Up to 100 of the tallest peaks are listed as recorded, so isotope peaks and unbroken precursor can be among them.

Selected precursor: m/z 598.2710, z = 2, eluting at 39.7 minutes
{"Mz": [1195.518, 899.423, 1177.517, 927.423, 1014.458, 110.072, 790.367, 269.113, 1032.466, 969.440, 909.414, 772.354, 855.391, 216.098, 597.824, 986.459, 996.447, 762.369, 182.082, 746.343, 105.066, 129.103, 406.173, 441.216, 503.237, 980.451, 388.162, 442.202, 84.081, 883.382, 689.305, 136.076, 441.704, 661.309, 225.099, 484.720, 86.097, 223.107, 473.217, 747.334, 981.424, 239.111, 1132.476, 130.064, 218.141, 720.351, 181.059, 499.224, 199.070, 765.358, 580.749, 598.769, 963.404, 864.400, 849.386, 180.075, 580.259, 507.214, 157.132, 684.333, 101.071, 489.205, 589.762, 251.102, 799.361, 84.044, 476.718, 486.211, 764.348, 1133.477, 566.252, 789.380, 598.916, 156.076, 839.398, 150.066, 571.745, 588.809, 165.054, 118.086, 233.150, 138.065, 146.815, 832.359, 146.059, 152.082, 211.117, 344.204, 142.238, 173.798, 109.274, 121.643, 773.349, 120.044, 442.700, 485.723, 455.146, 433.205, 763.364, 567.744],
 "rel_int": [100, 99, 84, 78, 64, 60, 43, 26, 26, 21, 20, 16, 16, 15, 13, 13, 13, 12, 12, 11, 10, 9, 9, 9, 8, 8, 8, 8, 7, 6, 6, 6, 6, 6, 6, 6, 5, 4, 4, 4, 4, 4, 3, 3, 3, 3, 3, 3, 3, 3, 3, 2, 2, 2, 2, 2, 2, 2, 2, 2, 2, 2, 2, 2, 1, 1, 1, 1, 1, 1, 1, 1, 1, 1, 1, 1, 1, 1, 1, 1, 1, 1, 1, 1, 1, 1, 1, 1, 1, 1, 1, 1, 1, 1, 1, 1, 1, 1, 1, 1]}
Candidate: SQMRWTHSY
Est. probability: 99%
Modifications: none
Chemical formula: C52H74N16O15S
Calculated monoisotopic mass: 1194.5240 Da
Intensity explained: 45%
Bond coverage: 7 of 8
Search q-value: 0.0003
Fragment matches: 927.42: b_7, 1014.46: b_8, 110.07: imm H, 790.37: b_6, 269.11: y_2, 909.41: b_7-H2O, 772.35: b_6-H2O, 216.10: b_2, 986.46: a_8, 996.45: b_8-H2O, 762.37: a_6, 182.08: y_1, 406.17: y_3, 503.24: b_4, 980.45: y_7, 388.16: y_3-H2O, 136.08: imm Y, 225.10: int. HS, 499.22: b_8-NH3++, 199.07: b_2-NH3, 963.40: y_7-NH3, 849.39: y_6, 507.21: y_4, 101.07: imm Q, 489.21: y_4-H2O, 589.76: precursor-NH3++, 251.10: y_2-H2O, 84.04: imm Q-NH3, 486.21: b_4-NH3, 832.36: y_6-NH3

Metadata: Species: Homo sapiens. Sample conditions: extract: MHC class I immunoprecipitated peptides. The experiment did not involve protease digestion of the sample. Spectrometer: orbitrap.